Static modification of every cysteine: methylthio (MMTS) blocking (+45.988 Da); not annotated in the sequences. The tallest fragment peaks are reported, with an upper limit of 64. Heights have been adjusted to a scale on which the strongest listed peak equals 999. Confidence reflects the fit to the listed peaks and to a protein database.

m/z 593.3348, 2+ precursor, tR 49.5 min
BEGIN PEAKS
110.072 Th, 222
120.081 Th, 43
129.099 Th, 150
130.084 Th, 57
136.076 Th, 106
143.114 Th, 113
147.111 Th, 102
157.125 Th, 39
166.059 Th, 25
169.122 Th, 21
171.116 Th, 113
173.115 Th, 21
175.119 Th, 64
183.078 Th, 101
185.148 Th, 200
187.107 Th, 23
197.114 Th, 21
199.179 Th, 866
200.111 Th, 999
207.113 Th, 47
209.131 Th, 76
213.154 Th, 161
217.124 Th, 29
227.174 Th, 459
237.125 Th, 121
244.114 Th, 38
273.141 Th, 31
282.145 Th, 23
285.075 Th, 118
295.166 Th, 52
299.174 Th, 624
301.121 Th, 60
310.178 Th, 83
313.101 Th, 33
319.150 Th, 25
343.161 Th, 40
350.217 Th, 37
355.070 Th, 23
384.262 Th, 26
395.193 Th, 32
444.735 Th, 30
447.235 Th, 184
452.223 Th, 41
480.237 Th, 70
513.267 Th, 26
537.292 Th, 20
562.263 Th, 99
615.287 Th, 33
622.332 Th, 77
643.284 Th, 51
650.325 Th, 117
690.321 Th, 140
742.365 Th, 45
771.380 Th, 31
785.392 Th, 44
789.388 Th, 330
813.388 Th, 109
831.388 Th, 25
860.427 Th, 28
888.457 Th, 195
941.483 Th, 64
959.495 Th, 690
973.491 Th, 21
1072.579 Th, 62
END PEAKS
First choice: IIAVVQDHYK (high, 99%)
Modifications: none | Elemental formula: C55H88N14O15 | Monoisotopic mass: 1184.6554 Da | Precursor mass error: -0.3 ppm | Intensity explained: 47% | Bonds covered: 9 of 9 | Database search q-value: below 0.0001 | Protein match: LEM domain-containing protein 2 (LEMD2, A0A8V1AFN1) | Residues: 630-639 | Species: Gallus gallus
What each peak is: 110.072 -> imm(H) | 136.076 -> imm(Y) | 147.111 -> y1 | 199.179 -> a2 | 227.174 -> b2 | 310.178 -> y2 | 343.161 -> int VQD | 444.735 -> y7(2+) | 447.235 -> y3 | 562.263 -> y4 | 690.321 -> y5 | 771.380 -> y6-H2O | 789.388 -> y6 | 888.457 -> y7 | 941.483 -> y8-H2O | 959.495 -> y8 | 1072.579 -> y9

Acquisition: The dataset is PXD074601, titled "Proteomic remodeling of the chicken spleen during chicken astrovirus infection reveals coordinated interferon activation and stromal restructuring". The sample analysed here came from Gallus gallus. The sample: strain: specific-pathogen-free White Leghorn; material: spleen; time: 4 days post-infection. Protease used: trypsin. The data come from Q Exactive.